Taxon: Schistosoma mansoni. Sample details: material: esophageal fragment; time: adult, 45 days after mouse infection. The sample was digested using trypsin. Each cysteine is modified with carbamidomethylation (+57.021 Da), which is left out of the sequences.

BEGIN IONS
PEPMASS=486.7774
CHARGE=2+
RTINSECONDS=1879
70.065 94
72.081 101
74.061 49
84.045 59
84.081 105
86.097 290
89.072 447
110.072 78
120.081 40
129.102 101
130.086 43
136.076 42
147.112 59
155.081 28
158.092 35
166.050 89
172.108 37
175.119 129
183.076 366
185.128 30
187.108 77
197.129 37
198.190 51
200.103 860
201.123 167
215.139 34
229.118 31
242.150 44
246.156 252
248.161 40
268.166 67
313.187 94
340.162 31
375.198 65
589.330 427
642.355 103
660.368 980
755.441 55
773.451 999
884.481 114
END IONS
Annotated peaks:
175.119 y1
246.156 y2
375.198 y3
589.330 y5
660.368 y6
773.451 y7
200.103 b2
313.187 b3
158.092 y1-NH3
642.355 y6-H2O
755.441 y7-H2O
884.481 y8-NH3
183.076 b2-NH3
172.108 a2
185.128 internal IA
197.129 internal TL-H2O
215.139 internal TL
242.150 internal QI
74.061 immonium T
84.045 immonium E-H2O
86.097 immonium L/I
Top candidate: AQIATLEAR (0.99)
Modified residues: none | Formula: C41H73N13O14 | Monoisotopic mass: 971.5400 Da | Precursor mass error: +0.3 ppm | Intensity explained: 75% | Backbone bonds with an ion: 6 of 8 | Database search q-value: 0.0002 | Observed mass: 971.540 Da